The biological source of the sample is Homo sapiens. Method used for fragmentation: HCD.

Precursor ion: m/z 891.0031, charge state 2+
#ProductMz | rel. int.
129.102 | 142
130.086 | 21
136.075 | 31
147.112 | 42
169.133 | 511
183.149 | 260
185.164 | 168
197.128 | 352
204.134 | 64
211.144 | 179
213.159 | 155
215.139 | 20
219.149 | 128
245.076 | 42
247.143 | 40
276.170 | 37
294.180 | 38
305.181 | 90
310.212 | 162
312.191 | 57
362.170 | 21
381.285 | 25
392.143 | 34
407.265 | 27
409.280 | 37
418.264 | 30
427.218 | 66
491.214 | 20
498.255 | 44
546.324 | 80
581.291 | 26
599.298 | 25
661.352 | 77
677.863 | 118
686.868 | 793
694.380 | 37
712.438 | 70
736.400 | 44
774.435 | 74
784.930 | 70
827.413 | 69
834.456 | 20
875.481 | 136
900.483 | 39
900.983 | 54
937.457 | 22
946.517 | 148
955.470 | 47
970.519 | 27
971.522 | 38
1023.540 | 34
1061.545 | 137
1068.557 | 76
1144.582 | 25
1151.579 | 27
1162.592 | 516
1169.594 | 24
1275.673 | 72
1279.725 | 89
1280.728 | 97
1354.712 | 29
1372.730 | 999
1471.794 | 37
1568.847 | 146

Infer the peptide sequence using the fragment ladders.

Charge 2+ and m/z 891.0031 put the neutral mass of the precursor at 1779.992 Da.

y ions read from the C-terminal end; the starting point is water plus a proton (19.018):
y1 147.112: +128.094 = K
y2 204.134: +57.022 = G
y3 305.181: +101.047 = T
y4 418.264: +113.083 = L/I
y5 546.324: +128.060 = Q
y6 661.352: +115.028 = D
y7 774.435: +113.083 = L/I
y8 875.481: +101.046 = T
y9 946.517: +71.036 = A
y10 1061.545: +115.028 = maybe D
y11 1162.592: +101.047 = T
y12 1275.673: +113.081 = L/I
y13 1372.730: +97.057 = P
y14 1471.794: +99.064 = V
y15 1568.847: +97.053 = P
From: last y ion; to: whole peptide (MH+); difference: 212.15 = perhaps L/I + V (order unknown)

The b series is read from the N-terminus and starts from a proton (1.007):
b2 213.159: +212.152 = perhaps L/I + V (order unknown)
b3 310.212: +97.053 = P
b4 409.280: +99.068 = V

Partial sequence: <gap 212.152>PVPLT<gap 115.028>ATLDQLTGK. Mass does not tell L from I, so L stands for either.

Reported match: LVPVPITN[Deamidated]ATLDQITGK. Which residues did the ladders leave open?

Gap 212.152 -> LV (212.152)
Gap 115.028 -> N[Deamidated] (115.027)
Total: 1779.998 Da calculated, 1779.992 Da from the precursor.

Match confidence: 99%
Annotated peaks:
ion	m/z
y13	1372.73
y13 2+	686.87
y11	1162.59
VP-CO internal	169.13
VP internal	197.13
PI-CO internal	183.15
PI internal	211.14
a2	185.16
b3	310.21
b2	213.16
y9	946.52
y15	1568.85
y1-H2O	129.10
y10	1061.55
y8	875.48
y13-H2O 2+	677.86
y3	305.18
y5	546.32
y6	661.35
y7	774.44
y12	1275.67
y15 2+	784.93
PITN[Deamidated] internal	427.22
y2	204.13
PIT internal	312.19
y14 2+	736.40
PITN[Deamidated]A internal	498.26
y1	147.11
PVP internal	294.18
b4	409.28
y14	1471.79
y4	418.26
y13-H2O	1354.71
PVPI internal	407.27
PITN[Deamidated]AT internal	599.30
a4	381.29
y11-H2O	1144.58
y1-NH3	130.09
y16 2+	834.46
IT internal	215.14